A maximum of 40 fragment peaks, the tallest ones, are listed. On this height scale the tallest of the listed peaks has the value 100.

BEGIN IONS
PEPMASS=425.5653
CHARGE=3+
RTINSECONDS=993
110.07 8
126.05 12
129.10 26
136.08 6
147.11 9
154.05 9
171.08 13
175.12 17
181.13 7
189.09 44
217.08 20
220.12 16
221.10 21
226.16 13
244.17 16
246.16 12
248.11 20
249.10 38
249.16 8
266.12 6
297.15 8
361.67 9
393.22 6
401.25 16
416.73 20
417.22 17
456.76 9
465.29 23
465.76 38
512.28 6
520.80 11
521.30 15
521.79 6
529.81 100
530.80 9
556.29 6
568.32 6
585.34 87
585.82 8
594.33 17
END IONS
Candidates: {"SEEQSRLAARK": 0.99}
Modifications: none
Formula: C51H91N19O19
Calculated monoisotopic mass: 1273.6739 Da
Precursor error: +0.2 ppm
Intensity explained: 37%
Bond coverage: 5 of 10
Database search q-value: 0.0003
Protein: TATA-box-binding protein (Tbp, P29037)
Location: 203-213
Taxon: Mus musculus
Stretches of unproven order: S5-R10
Peak labels: 129.10 is y1-H2O+, 147.11 is y1+, 189.09 is a2+, 217.08 is b2+, 401.25 is y7++, 465.29 is y8++, 520.80 is y9-H2O++, 529.81 is y9++, 585.82 is y10-NH3++, 594.33 is y10++

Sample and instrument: The sample material stems from Mus musculus. Sample details: strain: NRAS-mutated mouse melanoma cells; material: cultured melanoma cells; medium: HAM F-12 with 10% fetal bovine serum; extract: anti-ARAF immunoprecipitation, on-bead tryptic digest. The proteins were cleaved with trypsin. Mass spectrometer Q Exactive HF-X, fragmentation HCD.